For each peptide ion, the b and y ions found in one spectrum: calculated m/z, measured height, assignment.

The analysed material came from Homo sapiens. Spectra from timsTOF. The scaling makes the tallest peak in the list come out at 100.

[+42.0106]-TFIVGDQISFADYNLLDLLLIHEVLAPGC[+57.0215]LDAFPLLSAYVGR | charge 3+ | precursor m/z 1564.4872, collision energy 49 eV
#1 404.218;74 b3
#2 494.272;22 y4
#3 503.286;41 b4
#4 560.308;56 b5
#5 565.309;84 y5
#6 652.341;40 y6
#7 675.335;36 b6
#8 765.425;33 y7
#9 803.393;56 b7
#10 868.445;100 y16(2+)
#11 903.964;39 y17(2+)
#12 916.477;46 b8
#13 975.562;40 y9
#14 1003.509;45 b9
#15 1122.631;19 y10
#16 1143.091;46 y21(2+)
#17 1150.578;54 b10
#18 1199.633;52 y22(2+)
#19 1221.615;21 b11
#20 1256.175;46 y23(2+)
#21 1312.717;55 y24(2+)
#22 1443.270;51 b25(2+)
#23 1478.789;30 b26(2+)

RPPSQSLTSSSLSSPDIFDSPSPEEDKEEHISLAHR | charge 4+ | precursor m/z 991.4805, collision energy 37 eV
#1 327.172;32 b6(2+)
#2 348.711;65 y6(2+)
#3 383.215;35 y3
#4 566.305;55 b5
#5 583.331;51 y5
#6 621.328;66 b12(2+)
#7 664.844;75 b13(2+)
#8 766.421;52 b7
#9 814.400;76 b16(2+)
#10 867.468;36 b8
#11 937.456;61 y16(2+)
#12 944.476;71 b18(2+)
#13 954.500;55 b9
#14 1001.989;97 b19(2+)
#15 1038.485;100 y18(2+)
#16 1112.019;42 y19(2+)
#17 1128.564;18 b11
#18 1274.601;27 y22(2+)
#19 1361.633;50 y24(2+)
#20 1372.630;36 b26(2+)
#21 1415.713;29 b14

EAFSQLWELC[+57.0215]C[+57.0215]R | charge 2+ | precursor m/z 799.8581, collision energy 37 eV
#1 335.150;47 y2
#2 495.180;82 y3
#3 563.246;35 b5
#4 608.264;38 y4
#5 676.330;89 b6
#6 737.307;52 y5
#7 862.409;48 b7
#8 923.386;68 y6
#9 991.452;74 b8
#10 1036.470;100 y7
#11 1164.529;49 y8
#12 1251.561;47 y9

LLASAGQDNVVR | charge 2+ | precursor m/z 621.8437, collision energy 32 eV
#1 227.175;32 b2
#2 274.187;19 y2
#3 298.213;16 b3
#4 373.256;15 y3
#5 385.245;19 b4
#6 487.299;16 y4
#7 602.326;31 y5
#8 641.362;9 b7
#9 730.384;31 y6
#10 756.389;12 b8
#11 787.406;100 y7
#12 858.443;39 y8
#13 870.432;12 b9
#14 945.475;25 y9
#15 969.500;19 b10
#16 1016.512;44 y10
#17 1068.568;13 b11
#18 1129.596;24 y11

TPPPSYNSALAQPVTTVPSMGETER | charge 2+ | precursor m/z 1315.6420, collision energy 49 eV
#1 757.352;32 b7
#2 906.399;43 y8
#3 915.421;100 b9
#4 1005.467;85 y9
#5 1099.542;57 b11
#6 1106.515;51 y10
#7 1306.631;50 y12

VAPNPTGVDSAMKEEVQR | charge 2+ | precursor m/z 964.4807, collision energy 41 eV
#1 531.289;100 y4
#2 637.330;41 b7
#3 788.426;47 y6
#4 919.467;43 y7
#5 1077.536;86 y9
#6 1192.563;35 y10
#7 1348.653;35 y12